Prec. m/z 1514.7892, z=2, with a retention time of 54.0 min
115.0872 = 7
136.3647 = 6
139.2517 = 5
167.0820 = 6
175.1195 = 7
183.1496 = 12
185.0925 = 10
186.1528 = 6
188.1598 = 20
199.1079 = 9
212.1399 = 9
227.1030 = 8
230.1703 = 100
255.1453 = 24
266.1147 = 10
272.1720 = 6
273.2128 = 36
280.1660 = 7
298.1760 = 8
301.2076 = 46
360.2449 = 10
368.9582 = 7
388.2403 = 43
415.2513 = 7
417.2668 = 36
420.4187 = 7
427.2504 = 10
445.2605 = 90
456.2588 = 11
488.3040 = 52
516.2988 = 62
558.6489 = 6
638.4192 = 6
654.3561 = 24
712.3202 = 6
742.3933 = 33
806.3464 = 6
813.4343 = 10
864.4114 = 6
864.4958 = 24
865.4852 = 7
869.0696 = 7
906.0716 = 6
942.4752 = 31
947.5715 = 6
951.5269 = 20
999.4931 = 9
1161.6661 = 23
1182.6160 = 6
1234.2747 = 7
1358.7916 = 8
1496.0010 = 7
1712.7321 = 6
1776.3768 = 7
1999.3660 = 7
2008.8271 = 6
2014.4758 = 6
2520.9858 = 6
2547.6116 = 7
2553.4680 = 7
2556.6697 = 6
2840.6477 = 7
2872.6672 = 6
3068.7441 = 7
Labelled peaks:
  175.1195 y1 +R
  272.1720 y2 +P
  456.2588 y4 +PS
  654.3561 y6 +PT
  864.4958 y8 +PL
  951.5269 y9 +S
  1161.6661 y11 +PI
  301.2076 b1 +[TMT6plex]-A
  388.2403 b2 +S
  445.2605 b3 +G
  516.2988 b4 +A
  742.3933 b6 +PE
  813.4343 b7 +A
  942.4752 b8 +E
  999.4931 b9 +G
  255.1453 y2-NH3
  427.2504 b3-H2O
  273.2128 a1
  360.2449 a2
  417.2668 a3
  488.3040 a4
  167.0820 internal SP-H2O
  185.0925 internal SP
  199.1079 internal PT
  227.1030 internal PE
  280.1660 internal PLS-H2O
  298.1760 internal PLS
  230.1703 intact tag
Candidate: [TMT6plex]-ASGAPEAEGPLSC[Carbamidomethyl]QSPVPISPLPTPSPR
Conf.: 99%
PTMs: a TMT 6/10/11-plex tag on the N-terminus and carbamidomethylation on C13
Chemical formula: C129[13C]4H215N34[15N]O43S
Error: +3.3 ppm
Matched intensity: 74%
Bond coverage: 15 of 27
From protein: calcium/calmodulin-dependent protein kinase (Camk2b, Q5SVJ0)
Position in protein: 422-449

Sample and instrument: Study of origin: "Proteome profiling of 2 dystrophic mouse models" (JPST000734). The sample is from Mus musculus. Experimental condition: strain: C57BL/6 background; material: tibialis anterior muscle; health: mixed: healthy and Duchenne muscular dystrophy models; time: 16 weeks of age; multiplexed genotypes: wild type, mdx, mdx52 (3 mice each); fraction: IEF fraction 54. The protease here was trypsin. The instrument was Q Exactive, and the fragmentation method was HCD.